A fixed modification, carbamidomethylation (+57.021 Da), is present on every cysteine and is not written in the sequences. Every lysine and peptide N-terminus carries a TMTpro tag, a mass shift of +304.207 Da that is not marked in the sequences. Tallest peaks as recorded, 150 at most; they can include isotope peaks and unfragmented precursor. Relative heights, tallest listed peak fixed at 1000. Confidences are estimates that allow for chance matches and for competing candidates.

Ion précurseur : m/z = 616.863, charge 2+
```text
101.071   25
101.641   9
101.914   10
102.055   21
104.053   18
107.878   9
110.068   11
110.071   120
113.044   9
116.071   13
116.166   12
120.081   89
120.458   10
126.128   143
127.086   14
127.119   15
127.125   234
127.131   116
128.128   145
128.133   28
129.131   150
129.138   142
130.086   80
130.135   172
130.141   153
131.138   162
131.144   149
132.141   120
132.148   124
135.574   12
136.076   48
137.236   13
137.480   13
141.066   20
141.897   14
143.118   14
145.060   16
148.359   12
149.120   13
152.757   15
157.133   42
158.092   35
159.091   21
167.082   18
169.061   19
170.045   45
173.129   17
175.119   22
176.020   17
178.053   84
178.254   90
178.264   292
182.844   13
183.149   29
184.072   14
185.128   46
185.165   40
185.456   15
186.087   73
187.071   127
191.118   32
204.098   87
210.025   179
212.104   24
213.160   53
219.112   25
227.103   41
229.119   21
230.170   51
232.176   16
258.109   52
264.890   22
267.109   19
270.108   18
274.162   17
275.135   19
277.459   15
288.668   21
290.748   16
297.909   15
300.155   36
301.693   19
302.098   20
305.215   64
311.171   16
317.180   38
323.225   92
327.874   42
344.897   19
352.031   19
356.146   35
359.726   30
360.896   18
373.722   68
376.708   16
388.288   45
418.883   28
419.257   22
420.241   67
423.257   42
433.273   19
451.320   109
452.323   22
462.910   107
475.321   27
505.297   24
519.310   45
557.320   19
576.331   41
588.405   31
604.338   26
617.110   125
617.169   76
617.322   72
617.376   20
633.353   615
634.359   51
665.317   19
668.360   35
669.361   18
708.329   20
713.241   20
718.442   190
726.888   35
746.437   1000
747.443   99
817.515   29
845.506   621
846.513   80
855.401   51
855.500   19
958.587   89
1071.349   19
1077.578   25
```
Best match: DVGGIVLANA (near certain)
Elemental formula: C48[13C]7H94N12[15N]2O17; Calculated mass: 1231.7097 Da; Explained intensity: 61%; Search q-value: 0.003; Protein's organism: Mus musculus; Observed mass: 1231.711 Da; Cleavage: one end was not made by the enzyme
Peak identities: 126.128: tag reporter | 127.119: tag reporter | 127.125: tag reporter | 127.131: tag reporter | 128.128: tag reporter | 128.133: tag reporter | 129.131: tag reporter | 129.138: tag reporter | 130.135: tag reporter | 130.141: tag reporter | 131.138: tag reporter | 131.144: tag reporter | 132.141: tag reporter | 132.148: tag reporter | 157.133: LA-CO internal | 185.128: LA internal | 185.165: IV-CO internal | 186.087: y2-H2O+ | 187.071: y2-NH3+ | 204.098: y2+ | 213.160: IV internal | 258.109: y3-NH3+ | 275.135: y3+ | 305.215: cleaved tag | 420.241: b1+ | 519.310: b2+ | 576.331: b3+ | 633.353: b4+ | 634.359: b4+ isotope | 718.442: a5+ | 746.437: b5+ | 747.443: b5+ isotope | 817.515: a6+ | 845.506: b6+ | 846.513: b6+ isotope | 958.587: b7+

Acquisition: The sample originates from Mus musculus. Sample details: material: heart. The protein sample was treated with trypsin for digestion. Fragmentation: HCD; instrument: Orbitrap Fusion Lumos.